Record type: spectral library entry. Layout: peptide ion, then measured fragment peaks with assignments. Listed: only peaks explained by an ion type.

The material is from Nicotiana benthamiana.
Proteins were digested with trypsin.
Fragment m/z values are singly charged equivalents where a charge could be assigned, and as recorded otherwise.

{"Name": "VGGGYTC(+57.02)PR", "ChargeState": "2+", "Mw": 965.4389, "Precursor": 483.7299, "mz_array": [112.0870, 129.1022, 136.0756, 157.0971, 158.0923, 175.1188, 214.1186, 272.1728, 368.1684, 432.2014, 533.2499, 696.3138, 753.3387, 810.3555, 867.3741], "intensity_array": [49, 521, 516, 207, 173, 377, 44, 93, 43, 77, 292, 75, 97, 432, 999], "annotation": ["R-NH3 immonium", "a2", "Y immonium", "b2", "y1-NH3", "y1", "b3", "y2", "y6-H2O++", "y3", "y4", "y5", "y6", "y7", "y8"]}
How sure: 90%

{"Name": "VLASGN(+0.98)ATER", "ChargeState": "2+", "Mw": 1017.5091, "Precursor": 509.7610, "mz_array": [102.0547, 112.0866, 157.1332, 158.0919, 159.0758, 173.0923, 175.1187, 185.1286, 185.1646, 213.1596, 216.0967, 284.1959, 394.6771, 403.6855, 405.2071, 451.2198, 476.2454, 591.2696, 648.2936, 735.3258, 788.3516, 806.3625, 919.4479], "intensity_array": [24, 21, 39, 17, 40, 15, 97, 27, 643, 353, 17, 27, 18, 18, 28, 17, 165, 25, 171, 364, 35, 999, 103], "annotation": ["E immonium", "R-NH3 immonium", "internal LA-CO", "y1-NH3", "internal AS", "internal AT", "y1", "internal LA", "a2", "b2", "internal ASG", "b3", "y8-H2O++", "y8++", "y3", "y9-H2O++", "y4", "y5", "y6", "y7", "y8-H2O", "y8", "y9"]}
How sure: 99%